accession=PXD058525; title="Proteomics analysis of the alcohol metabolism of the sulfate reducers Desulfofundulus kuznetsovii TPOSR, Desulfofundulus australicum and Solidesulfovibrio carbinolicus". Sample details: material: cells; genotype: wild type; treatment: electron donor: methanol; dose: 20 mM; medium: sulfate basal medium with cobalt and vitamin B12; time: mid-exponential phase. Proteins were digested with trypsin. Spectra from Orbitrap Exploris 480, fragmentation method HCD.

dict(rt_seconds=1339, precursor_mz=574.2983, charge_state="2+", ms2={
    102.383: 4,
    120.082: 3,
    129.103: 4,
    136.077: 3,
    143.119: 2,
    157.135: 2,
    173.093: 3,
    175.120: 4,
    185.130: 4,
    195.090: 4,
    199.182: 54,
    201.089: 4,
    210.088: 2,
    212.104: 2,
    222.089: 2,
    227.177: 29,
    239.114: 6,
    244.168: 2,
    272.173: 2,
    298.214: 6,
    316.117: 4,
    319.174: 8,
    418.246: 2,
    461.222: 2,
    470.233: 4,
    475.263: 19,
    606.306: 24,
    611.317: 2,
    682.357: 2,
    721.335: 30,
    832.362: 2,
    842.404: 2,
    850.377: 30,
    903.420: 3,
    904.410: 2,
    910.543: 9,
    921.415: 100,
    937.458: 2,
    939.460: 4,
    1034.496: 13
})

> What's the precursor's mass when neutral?
The m/z less the proton mass (1.00728), all multiplied by 2, is 1146.582 Da.

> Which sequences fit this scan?
LLAEDMGVSGR
How sure: near certain, 99%
Also possible: none close

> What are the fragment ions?
internal LA-CO at 157.135, internal AE-CO at 173.093, y1 at 175.120, internal LA at 185.130, a2 at 199.182, internal AE at 201.089, b2 at 227.177, b3 at 298.214, internal AED at 316.117, y3 at 319.174, y4 at 418.246, y5 at 475.263, y6 at 606.306, y7 at 721.335, y8-H2O at 832.362, y8 at 850.377, y9 at 921.415, y10 at 1034.496

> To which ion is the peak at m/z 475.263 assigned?
That's y5 at m/z 475.263, in other words the last 5 residues (GVSGR), charge 1+.

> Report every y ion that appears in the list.
y1, y3, y4, y5, y6, y7, y8, y9 and y10.

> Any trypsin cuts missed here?
Count: 0.